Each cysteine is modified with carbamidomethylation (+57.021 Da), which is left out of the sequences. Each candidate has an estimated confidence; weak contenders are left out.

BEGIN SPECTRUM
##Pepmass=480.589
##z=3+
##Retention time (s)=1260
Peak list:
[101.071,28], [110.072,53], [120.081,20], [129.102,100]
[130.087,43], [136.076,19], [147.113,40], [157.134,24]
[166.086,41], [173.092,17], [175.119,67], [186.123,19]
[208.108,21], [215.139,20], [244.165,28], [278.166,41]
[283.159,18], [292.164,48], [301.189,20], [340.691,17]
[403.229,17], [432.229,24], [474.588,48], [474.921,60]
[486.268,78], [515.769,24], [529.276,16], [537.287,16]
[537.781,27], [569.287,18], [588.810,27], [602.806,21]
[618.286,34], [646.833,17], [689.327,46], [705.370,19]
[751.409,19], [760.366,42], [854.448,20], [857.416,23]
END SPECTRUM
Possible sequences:
1) QPALHRFPGSMAK (about even, 60%)
Observed mass: 1438.745 Da
Fragment assignments:
101.07,a1
110.07,imm(H)
120.08,imm(F)
129.10,y1-H2O
130.09,y1-NH3
147.11,y1
208.11,b2-H2O
474.59,precursor-H2O+++
474.92,precursor-NH3+++
515.77,y9++
537.29,b10-H2O++
537.78,b10-NH3++
602.81,b11-H2O++

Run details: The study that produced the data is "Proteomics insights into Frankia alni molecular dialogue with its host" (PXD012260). The sample analysed here came from Frankia alni ACN14a. Digestion of the proteins employed trypsin. MS/MS acquired on Q Exactive.